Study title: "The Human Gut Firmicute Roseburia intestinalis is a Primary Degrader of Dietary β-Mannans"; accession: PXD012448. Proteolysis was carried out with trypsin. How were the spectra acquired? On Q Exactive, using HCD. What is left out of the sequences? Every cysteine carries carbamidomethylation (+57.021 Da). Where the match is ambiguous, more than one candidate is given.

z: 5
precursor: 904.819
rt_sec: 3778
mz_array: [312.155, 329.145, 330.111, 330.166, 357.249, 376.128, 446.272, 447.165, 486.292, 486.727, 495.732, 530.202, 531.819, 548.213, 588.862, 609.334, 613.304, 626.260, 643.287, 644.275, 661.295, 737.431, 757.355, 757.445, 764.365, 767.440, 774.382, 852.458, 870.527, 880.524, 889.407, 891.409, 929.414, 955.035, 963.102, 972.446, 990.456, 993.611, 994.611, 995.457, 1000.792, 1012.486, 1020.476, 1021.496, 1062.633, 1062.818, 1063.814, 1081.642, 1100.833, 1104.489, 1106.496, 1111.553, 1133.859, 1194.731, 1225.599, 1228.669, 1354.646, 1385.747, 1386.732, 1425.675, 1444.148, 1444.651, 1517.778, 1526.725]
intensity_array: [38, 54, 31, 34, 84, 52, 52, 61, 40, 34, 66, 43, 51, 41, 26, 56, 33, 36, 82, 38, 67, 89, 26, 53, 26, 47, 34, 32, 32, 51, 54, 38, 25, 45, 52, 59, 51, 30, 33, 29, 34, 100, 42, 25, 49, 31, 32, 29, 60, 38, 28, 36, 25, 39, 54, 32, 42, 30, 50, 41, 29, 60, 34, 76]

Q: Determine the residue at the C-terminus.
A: Residue: arginine (R).

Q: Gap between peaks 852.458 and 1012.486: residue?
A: Taking the difference yields 160.028, in agreement with cysteine (C) with carbamidomethylation, residue mass 160.031.

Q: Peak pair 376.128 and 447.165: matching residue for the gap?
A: Here the gap is 71.037, a match for alanine (A) with its residue mass of 71.037.

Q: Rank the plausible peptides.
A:
- M[Oxidation]NNATIIDTMVNDALTDAFNHYHMMITAENVCDKYGITR	99%

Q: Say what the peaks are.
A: 446.272 y(4), 609.334 y(5), 737.431 y(6), 852.458 y(7), 1012.486 y(8), 1111.553 y(9), 1225.599 y(10), 613.304 y(10)++, 1354.646 y(11), 1425.675 y(12), 1526.725 y(13), 929.414 y(23)+++, 1444.148 y(24)++, 963.102 y(24)+++, 1000.792 y(25)+++, 1062.818 y(27)+++, 1100.833 y(28)+++, 1133.859 y(29)+++, 376.128 b(3), 447.165 b(4), 548.213 b(5), 661.295 b(6), 774.382 b(7), 889.407 b(8), 990.456 b(9), 995.457 y(8)-NH3, 530.202 b(5)-H2O, 643.287 b(6)-H2O, 644.275 b(6)-NH3, 757.355 b(7)-NH3, 972.446 b(9)-H2O, 312.155 internal IDT-H2O, 329.145 internal VND, 330.166 internal IDT, 1444.651 y(24)++ M+1

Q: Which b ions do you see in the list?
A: b3, b4, b5, b6, b7, b8 and b9.

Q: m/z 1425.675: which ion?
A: m/z 1425.675 = y(12); the last 12 residues (AENVCDKYGITR), charge 1+.